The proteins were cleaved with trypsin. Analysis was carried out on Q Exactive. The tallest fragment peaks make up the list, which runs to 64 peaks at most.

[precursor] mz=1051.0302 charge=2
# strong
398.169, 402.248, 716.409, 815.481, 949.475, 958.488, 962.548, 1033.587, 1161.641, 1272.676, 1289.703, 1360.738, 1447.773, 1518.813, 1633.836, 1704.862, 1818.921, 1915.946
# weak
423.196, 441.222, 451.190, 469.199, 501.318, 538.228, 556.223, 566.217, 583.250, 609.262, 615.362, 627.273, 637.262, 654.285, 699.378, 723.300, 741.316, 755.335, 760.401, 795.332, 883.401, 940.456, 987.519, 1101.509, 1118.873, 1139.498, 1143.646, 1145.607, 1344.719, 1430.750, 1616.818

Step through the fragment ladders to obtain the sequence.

The precursor's neutral mass is 2100.046 Da, given m/z 1051.0302 and charge 2+.

y series | from C-terminus | start H2O + H+ (19.018):
y ion 402.248: +383.230 = residues not identified by this step
y ion 501.318: +99.070 = V
y ion 615.362: +114.044 = N
y ion 716.409: +101.047 = T
y ion 815.481: +99.072 = V
y ion 962.548: +147.067 = F
y ion 1033.587: +71.039 = A
y ion 1161.641: +128.054 = Q
y ion 1289.703: +128.062 = Q
y ion 1360.738: +71.035 = A
y ion 1447.773: +87.035 = S
y ion 1518.813: +71.040 = A
y ion 1633.836: +115.023 = D
y ion 1704.862: +71.026 = A
y ion 1818.921: +114.059 = N
Subtract the last y ion from the whole peptide (MH+): 282.13 = residues not identified by this step

We read the b series from the N-terminus, starting from a proton (1.007):
b ion 583.250: +582.243 = residues not identified by this step
b ion 654.285: +71.035 = A
b ion 741.316: +87.031 = S

What the steps support is [gap 282.13]NADASAQQAFVTNV[gap 383.230]; they leave the rest open.

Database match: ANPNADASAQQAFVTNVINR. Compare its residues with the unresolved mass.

282.13: ANP, 282.133 by calculation
383.230: INR, 383.228 by calculation
Its calculated mass is 2100.035 Da, and the precursor gives 2100.046.

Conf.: secure
What each peak is: internal-PNAD (398.169), y3 (402.248), b5-17 (451.190), y4 (501.318), b6-17 (566.217), b6 (583.250), y5 (615.362), b7-17 (637.262), b7 (654.285), y6-17 (699.378), y6 (716.409), b8 (741.316), b9-17 (795.332), y7 (815.481), y18-18^2 (949.475), y18^2 (958.488), y8 (962.548), y9 (1033.587), y10-18 (1143.646), y10 (1161.641), y11-17 (1272.676), y11 (1289.703), y12 (1360.738), y13-17 (1430.750), y13 (1447.773), y14 (1518.813), y15-17 (1616.818), y15 (1633.836), y16 (1704.862), y17 (1818.921)